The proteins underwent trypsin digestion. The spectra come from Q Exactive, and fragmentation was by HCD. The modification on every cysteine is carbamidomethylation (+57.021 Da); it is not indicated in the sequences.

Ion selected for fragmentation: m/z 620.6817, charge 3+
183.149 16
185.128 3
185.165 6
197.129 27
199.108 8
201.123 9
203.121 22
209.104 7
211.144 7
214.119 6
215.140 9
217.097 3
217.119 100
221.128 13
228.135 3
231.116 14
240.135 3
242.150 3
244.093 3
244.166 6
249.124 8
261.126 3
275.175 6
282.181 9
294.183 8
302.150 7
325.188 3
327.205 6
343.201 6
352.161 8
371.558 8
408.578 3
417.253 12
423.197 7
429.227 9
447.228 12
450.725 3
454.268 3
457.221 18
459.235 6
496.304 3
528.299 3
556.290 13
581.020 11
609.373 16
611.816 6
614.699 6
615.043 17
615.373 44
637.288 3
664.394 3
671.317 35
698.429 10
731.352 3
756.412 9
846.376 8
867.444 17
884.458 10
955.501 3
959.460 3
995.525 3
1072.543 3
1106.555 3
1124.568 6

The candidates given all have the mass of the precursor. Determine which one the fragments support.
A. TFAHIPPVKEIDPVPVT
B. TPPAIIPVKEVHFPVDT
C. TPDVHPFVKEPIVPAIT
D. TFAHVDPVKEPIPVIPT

Answer: D
Totals of matched b and y ions: 2 for A, 1 for B, 2 for C and 8 for D.

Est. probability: 0.99
Matched peaks:
199.108	y2-H2O
217.119	y2
221.128	a2
231.116	b2-H2O
249.124	b2
302.150	b3-H2O
352.161	internal HVD
423.197	internal AHVD
429.227	a4
454.268	internal PVKE
457.221	b4
556.290	b5
671.317	b6
867.444	b8
995.525	b9
1124.568	b10